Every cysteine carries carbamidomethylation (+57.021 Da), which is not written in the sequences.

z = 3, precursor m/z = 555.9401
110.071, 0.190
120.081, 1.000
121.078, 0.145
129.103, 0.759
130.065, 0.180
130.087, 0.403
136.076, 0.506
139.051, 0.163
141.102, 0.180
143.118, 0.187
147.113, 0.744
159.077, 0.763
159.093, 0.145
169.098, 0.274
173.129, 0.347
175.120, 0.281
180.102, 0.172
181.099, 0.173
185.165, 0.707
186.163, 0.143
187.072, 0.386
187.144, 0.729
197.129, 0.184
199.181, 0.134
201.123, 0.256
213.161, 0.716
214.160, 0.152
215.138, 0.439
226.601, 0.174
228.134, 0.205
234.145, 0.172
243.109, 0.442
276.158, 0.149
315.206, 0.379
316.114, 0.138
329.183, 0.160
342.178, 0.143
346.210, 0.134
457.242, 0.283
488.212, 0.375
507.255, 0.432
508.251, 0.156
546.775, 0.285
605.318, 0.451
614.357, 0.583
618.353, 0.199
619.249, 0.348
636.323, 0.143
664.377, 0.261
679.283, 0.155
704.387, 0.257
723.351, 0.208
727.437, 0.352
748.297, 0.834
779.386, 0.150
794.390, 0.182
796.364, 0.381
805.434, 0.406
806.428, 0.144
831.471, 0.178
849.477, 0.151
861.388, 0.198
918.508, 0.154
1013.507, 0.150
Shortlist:
1. RN[Deamidated]DTMELTVTDIEK: strong, 95%
Molecular formula: C68H116N18O28S
Calculated mass: 1664.7927 Da
Error: +3.5 ppm
Cleavages seen: 8 of 13
Protein's organism: Arabidopsis thaliana
Neutral mass: 1664.798 Da
Order taken from the database: R1-T4, T10-I12
Peaks accounted for:
  147.113 y1+
  276.158 y2+
  605.318 y5+
  704.387 y6+
  805.434 y7+
  488.212 b4+
  619.249 b5+
  748.297 b6+
  861.388 b7+
  129.103 y1-H2O+
  130.087 y1-NH3+

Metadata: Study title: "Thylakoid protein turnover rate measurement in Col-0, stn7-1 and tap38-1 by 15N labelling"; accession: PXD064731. The sample was taken from Arabidopsis thaliana. Sample details: strain: Col-0; genotype: wild type; treatment: 15N metabolic labelling. Enzymatic digestion was performed using trypsin. Instrument: Orbitrap Exploris 240; fragmentation: HCD.